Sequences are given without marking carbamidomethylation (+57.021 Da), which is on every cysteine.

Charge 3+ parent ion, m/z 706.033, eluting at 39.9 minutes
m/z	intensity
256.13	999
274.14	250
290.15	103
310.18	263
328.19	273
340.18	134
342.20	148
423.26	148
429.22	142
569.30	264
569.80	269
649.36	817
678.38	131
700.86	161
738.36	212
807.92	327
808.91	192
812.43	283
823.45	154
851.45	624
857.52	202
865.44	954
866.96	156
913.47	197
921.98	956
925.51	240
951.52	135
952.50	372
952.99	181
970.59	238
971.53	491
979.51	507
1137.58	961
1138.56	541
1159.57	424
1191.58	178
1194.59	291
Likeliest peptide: SSVLDTILQPDLYPELYK plus a sodium ion in place of a proton (+21.982 Da), site not determined
Reliability: fairly high
Source protein: Myo-inositol-1-phosphate synthase (MXAN_0452, Q1DF51)
Residues: 298-315
Measured neutral mass: 2115.077 Da
Annotated peaks: b3-H2O+ = 256.13; b3+ = 274.14; y2+ = 310.18; internal PEL = 340.18; y3+ = 423.26; y9++ = 569.30; y9++ M+1 = 569.80; y5+ = 649.36; b7+ = 738.36; y6+ = 812.43; b8+ = 851.45; y14++ = 865.44; y15-NH3++ = 913.47; y15++ = 921.98; y7+ = 925.51; a9+ = 951.52; y16++ = 971.53; b9+ = 979.51; y9+ = 1137.58; b11+ = 1191.58

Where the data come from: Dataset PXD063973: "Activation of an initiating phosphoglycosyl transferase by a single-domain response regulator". Sample organism: Myxococcus xanthus DK 1622. Sample details: strain: DK1622 background; material: cells. Enzyme: trypsin. Tandem mass spectra were obtained on Orbitrap Exploris 480 by means of HCD fragmentation.